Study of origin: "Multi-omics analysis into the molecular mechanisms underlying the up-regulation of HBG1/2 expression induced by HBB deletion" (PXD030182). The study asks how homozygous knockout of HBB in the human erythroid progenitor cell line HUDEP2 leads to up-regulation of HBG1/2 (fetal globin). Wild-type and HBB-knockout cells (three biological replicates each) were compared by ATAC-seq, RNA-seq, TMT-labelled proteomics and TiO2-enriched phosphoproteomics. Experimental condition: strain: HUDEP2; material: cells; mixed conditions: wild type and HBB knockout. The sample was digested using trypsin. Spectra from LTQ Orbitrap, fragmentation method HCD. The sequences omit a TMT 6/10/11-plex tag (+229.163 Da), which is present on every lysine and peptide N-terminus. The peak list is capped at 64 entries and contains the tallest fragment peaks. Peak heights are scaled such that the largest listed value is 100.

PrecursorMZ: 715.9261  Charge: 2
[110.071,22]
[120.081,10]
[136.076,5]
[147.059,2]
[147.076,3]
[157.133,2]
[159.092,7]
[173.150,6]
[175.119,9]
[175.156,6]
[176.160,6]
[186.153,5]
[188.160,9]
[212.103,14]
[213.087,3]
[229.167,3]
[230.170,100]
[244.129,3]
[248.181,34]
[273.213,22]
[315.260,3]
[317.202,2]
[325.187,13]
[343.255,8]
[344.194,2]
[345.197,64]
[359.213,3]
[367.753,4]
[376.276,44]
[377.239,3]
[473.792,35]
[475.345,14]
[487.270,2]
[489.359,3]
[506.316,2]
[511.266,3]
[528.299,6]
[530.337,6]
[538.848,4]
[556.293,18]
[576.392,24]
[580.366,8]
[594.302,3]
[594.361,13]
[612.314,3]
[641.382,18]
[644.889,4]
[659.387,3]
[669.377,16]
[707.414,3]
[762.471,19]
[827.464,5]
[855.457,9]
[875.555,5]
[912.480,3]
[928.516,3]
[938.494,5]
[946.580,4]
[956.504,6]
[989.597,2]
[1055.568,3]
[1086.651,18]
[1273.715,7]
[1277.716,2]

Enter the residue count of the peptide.
It has 8 residues.

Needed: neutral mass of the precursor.
Mass (neutral) 1429.838 Da, computed as (m/z − 1.00728) × 2.

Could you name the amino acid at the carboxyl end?
K, that is, lysine.

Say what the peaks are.
* 376.276 = y(1)
* 475.345 = y(2)
* 576.392 = y(3)
* 762.471 = y(4)
* 875.555 = y(5)
* 989.597 = y(6)
* 1086.651 = y(7)
* 345.197 = b(1)
* 556.293 = b(3)
* 669.377 = b(4)
* 855.457 = b(5)
* 956.504 = b(6)
* 1055.568 = b(7)
* 938.494 = b(6)-H2O
* 317.202 = a(1)
* 528.299 = a(3)
* 641.382 = a(4)
* 827.464 = a(5)
* 707.414 = parent-NH3++
* 325.187 = PNL internal
* 511.266 = PNLW internal
* 612.314 = PNLWT internal
* 159.092 = Imm-W
* 230.170 = intact tag

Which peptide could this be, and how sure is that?
DPNLWTVK, 0.99

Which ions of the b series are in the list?
b1, b3, b4, b5, b6 and b7.

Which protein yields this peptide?
Transcription elongation factor SPT5 (SUPT5H, O00267), residues 176 to 183.

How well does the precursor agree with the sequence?
The mass error is +2.9 ppm, as the calculated m/z is 715.9240.